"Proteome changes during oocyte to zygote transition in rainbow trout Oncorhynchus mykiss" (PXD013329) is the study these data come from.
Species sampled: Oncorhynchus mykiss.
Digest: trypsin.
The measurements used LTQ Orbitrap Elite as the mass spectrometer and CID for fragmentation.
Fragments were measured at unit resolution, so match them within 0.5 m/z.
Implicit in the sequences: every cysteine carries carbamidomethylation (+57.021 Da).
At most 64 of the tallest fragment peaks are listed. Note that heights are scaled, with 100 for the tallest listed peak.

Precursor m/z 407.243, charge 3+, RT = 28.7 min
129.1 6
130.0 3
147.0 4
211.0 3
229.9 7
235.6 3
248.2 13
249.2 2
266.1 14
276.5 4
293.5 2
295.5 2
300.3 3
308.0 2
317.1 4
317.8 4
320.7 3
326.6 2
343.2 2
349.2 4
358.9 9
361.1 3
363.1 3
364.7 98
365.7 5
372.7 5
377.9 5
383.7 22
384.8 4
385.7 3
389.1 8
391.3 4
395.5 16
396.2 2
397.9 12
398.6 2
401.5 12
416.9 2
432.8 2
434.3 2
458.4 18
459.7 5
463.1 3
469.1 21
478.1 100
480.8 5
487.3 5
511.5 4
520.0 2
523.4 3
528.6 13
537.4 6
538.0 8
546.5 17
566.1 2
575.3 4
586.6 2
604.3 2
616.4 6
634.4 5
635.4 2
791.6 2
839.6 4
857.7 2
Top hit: AGHPASIKPITK (confidence 0.99)
Formula: C55H94N16O15
Explained intensity: 66%
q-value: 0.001
Observed mass: 1218.707 Da
Specificity: one end was not made by the enzyme
Order taken from the database: S6-I7, P9-I10, T11-K12
Labelled peaks:
  129.1 b_2
  248.2 y_2
  266.1 b_3
  317.8 b_7(2+)
  358.9 b_11(3+) or y_10-H2O(3+)
  363.1 b_4
  364.7 y_10(3+)
  383.7 y_11(3+)
  401.5 parent-H2O(3+)
  434.3 b_5
  458.4 y_4
  469.1 y_9-H2O(2+)
  478.1 y_9(2+)
  528.6 b_11-H2O(2+)
  546.5 y_10(2+)
  634.4 b_7
  635.4 b_7 M+1